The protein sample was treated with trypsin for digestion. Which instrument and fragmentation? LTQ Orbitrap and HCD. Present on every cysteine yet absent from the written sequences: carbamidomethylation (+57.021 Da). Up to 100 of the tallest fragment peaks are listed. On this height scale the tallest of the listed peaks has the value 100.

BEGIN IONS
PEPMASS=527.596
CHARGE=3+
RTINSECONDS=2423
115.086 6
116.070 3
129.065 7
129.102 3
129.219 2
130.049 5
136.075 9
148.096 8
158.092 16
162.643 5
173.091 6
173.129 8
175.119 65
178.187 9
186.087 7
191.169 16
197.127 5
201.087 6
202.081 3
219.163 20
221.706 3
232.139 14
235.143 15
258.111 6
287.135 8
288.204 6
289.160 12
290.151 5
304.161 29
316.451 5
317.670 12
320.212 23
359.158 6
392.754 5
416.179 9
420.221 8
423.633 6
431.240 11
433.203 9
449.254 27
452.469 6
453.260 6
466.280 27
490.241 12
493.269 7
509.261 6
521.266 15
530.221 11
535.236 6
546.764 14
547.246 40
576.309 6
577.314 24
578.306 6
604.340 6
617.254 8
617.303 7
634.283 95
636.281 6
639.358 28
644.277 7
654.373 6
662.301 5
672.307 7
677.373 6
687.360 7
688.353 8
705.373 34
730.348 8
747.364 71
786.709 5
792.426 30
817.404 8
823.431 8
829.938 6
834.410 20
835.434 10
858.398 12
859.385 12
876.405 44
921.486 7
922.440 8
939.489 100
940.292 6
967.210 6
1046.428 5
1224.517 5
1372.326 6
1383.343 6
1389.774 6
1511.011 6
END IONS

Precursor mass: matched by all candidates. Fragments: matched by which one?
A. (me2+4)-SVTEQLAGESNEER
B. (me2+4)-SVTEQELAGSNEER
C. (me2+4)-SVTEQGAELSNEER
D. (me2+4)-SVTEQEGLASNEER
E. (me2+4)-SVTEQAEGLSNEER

(me2+4)-SVTEQGAELSNEER, candidate C. Matched b and y ion counts: 9 for A, 9 for B, 13 for C, 9 for D and 11 for E.

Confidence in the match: strong
Labelled peaks: y1 = 175.119 | y2 = 304.161 | y3 = 433.203 | y4 = 547.246 | y5 = 634.283 | y6 = 747.364 | y7 = 876.405 | b2 = 219.163 | b3 = 320.212 | b4 = 449.254 | b5 = 577.314 | b7 = 705.373 | b8 = 834.410 | y1-NH3 = 158.092 | y2-NH3 = 287.135 | y3-NH3 = 416.179 | y4-NH3 = 530.221 | y5-NH3 = 617.254 | y7-H2O = 858.398 | y7-NH3 = 859.385 | b4-H2O = 431.240 | b6-NH3 = 617.303 | b7-H2O = 687.360 | b7-NH3 = 688.353 | a2 = 191.169 | a7 = 677.373 | int(GA) = 129.065 | int(AE-CO) = 173.091 | int(QG) = 186.087 | int(AE) = 201.087 | int(SN) = 202.081 | int(TEQ) = 359.158